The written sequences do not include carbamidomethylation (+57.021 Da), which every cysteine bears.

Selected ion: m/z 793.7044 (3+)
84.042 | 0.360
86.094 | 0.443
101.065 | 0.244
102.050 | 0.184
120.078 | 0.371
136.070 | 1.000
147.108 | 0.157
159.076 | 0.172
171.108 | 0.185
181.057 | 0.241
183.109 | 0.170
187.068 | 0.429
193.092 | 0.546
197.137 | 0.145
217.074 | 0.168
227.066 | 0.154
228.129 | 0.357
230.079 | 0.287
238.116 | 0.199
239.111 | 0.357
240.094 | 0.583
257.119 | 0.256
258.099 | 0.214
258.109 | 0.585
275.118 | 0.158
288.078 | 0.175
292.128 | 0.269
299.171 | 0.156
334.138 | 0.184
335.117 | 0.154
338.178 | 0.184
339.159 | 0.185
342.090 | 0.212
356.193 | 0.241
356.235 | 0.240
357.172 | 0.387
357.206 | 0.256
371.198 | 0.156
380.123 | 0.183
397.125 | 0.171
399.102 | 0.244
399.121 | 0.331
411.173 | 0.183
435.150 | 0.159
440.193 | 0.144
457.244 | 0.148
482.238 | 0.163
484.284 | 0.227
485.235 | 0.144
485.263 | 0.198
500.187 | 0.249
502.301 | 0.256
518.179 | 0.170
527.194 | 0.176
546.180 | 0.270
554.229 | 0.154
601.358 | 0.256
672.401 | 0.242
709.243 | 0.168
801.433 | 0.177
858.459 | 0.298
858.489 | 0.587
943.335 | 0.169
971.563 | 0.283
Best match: EDDGFYM[Oxidation]SVGYQIGEAVQQVK
How sure: probable
Molecular formula: C104H155N25O37S | Precursor error: +7.4 ppm | Explained intensity: 46% | Cleavages seen: 7 of 20 | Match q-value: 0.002 | Measured neutral mass: 2378.091 Da | Order not fixed by the main ion series: E1-Q12, Q18-V20
Annotated peaks: 84.042: Imm-E-H2O, 86.094: Imm-L/I, 102.050: a1+, 120.078: Imm-F, 147.108: y1+, 217.074: a2+, 227.066: b2-H2O+, 240.094: internal GEA-H2O, 258.109: internal GEA, 288.078: internal DDG, 299.171: internal QIG, 334.138: internal M[Oxidation]SV, 342.090: b3-H2O+, 356.193: internal VQQ, 357.172: internal GEAV, 357.206: y3-NH3+, 399.121: b4-H2O+, 435.150: internal DDGF, 484.284: y4-H2O+, 485.263: y4-NH3+, 502.301: y4+, 546.180: b5-H2O+, 601.358: y5+, 672.401: y6+, 709.243: b6-H2O+, 801.433: y7+, 858.459: y8+, 943.335: b8-H2O+, 971.563: y9+

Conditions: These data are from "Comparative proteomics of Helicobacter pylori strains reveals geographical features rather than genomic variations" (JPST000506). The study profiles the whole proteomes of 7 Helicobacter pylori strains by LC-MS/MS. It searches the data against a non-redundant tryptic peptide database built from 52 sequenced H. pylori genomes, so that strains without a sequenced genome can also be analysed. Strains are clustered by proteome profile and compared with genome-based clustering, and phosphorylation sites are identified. Experimental condition: organism: Helicobacter pylori. The enzyme used for digestion was trypsin.